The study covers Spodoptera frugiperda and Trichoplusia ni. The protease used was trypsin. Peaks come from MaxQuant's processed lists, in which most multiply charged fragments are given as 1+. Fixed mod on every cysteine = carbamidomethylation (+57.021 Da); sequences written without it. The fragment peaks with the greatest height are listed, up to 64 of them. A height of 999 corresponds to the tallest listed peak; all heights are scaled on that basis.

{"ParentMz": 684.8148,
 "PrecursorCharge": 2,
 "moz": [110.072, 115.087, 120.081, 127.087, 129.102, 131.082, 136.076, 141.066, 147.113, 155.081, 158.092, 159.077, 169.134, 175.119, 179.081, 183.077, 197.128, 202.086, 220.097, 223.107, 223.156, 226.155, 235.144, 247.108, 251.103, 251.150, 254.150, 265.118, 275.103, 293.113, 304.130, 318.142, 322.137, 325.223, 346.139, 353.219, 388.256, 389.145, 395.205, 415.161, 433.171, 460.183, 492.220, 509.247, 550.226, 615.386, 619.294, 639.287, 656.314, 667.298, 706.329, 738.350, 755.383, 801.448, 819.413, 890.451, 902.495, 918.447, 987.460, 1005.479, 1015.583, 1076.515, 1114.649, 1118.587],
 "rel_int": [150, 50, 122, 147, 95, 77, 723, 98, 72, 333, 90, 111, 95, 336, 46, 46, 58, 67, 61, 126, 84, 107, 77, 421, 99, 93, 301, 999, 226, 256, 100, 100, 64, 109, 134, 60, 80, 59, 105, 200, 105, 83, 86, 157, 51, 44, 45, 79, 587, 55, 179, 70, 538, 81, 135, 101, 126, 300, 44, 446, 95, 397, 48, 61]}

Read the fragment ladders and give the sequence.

Converting the precursor at m/z 684.8148 (2+) to neutral mass gives 1367.615 Da.

We read the y series from the C-terminus, starting from water plus a proton (19.018):
y1 175.119: +156.101 = R
y3 395.205: +220.086 = a gap, perhaps G + Y
y4 509.247: +114.042 = N
y5 656.314: +147.067 = F
y6 755.383: +99.069 = V
y7 918.447: +163.064 = Y
y8 1005.479: +87.032 = S
y9 1076.515: +71.036 = A
Gap from the last y ion to MH+: 292.11 = a gap, perhaps E + Y

These steps get as far as {292.11}ASYVFN{220.086}R, leaving the gaps open.

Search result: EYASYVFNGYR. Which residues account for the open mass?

292.11 Da is EY, whose residues add up to 292.106.
220.086 Da is GY, whose residues add up to 220.085.
Whole peptide: calculated 1367.615 Da, measured 1367.615.

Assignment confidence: 99%
Matched peaks:
175.119 y1
395.205 y3
509.247 y4
656.314 y5
755.383 y6
918.447 y7
1005.479 y8
1076.515 y9
293.113 b2
158.092 y1-NH3
492.220 y4-NH3
639.287 y5-NH3
987.460 y8-H2O
275.103 b2-H2O
346.139 b3-H2O
433.171 b4-H2O
265.118 a2
131.082 int(AS-CO)
141.066 int(AS-H2O)
159.077 int(AS)
223.107 int(SY-CO)
251.103 int(SY)
120.081 F immonium
136.076 Y immonium